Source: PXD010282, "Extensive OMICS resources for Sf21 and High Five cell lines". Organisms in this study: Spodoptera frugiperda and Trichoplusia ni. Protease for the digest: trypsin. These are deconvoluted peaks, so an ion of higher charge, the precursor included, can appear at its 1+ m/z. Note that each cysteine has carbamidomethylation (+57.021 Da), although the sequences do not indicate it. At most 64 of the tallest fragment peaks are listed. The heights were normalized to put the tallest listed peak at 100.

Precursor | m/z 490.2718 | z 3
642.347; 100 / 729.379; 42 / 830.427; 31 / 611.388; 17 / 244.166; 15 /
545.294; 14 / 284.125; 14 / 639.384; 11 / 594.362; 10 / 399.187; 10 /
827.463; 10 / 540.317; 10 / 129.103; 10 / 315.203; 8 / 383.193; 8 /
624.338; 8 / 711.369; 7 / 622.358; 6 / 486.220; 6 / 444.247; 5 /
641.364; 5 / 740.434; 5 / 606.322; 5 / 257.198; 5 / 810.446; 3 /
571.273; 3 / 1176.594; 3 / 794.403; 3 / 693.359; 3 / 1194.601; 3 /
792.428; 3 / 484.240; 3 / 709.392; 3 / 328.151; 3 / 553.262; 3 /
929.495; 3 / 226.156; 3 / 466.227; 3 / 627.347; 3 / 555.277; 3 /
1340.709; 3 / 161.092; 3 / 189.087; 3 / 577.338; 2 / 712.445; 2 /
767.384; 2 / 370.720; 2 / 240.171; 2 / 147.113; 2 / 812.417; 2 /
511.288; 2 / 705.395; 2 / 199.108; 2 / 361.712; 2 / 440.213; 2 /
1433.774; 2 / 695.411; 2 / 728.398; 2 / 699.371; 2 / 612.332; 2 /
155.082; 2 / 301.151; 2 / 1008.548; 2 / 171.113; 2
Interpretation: KKPGEVTSPTEAPK
Posterior probability: 0.99
Calculated monoisotopic mass: 1467.7933 Da
Error: +0.2 ppm
Intensity explained: 82%
Bond coverage: 11 of 13
Taxon: Trichoplusia ni
Order taken from the database: P3-E5
Peak identities: 147.113 -> y1, 244.166 -> y2, 315.203 -> y3, 444.247 -> y4, 545.294 -> y5, 642.347 -> y6, 729.379 -> y7, 830.427 -> y8, 929.495 -> y9, 1340.709 -> y13, 257.198 -> b2, 129.103 -> b2++, 540.317 -> b5, 639.384 -> b6, 740.434 -> b7, 370.720 -> b7++, 827.463 -> b8, 226.156 -> y2-H2O, 624.338 -> y6-H2O, 711.369 -> y7-H2O, 812.417 -> y8-H2O, 1194.601 -> y12-H2O, 240.171 -> b2-NH3, 622.358 -> b6-NH3, 361.712 -> b7-H2O++, 611.388 -> a6, 155.082 -> int PG, 161.092 -> int TS-CO, 171.113 -> int PT-CO, 189.087 -> int TS, 199.108 -> int PT, 284.125 -> int PGE, 328.151 -> int PTE, 383.193 -> int PGEV, 399.187 -> int PTEA, 484.240 -> int PGEVT, 571.273 -> int PGEVTS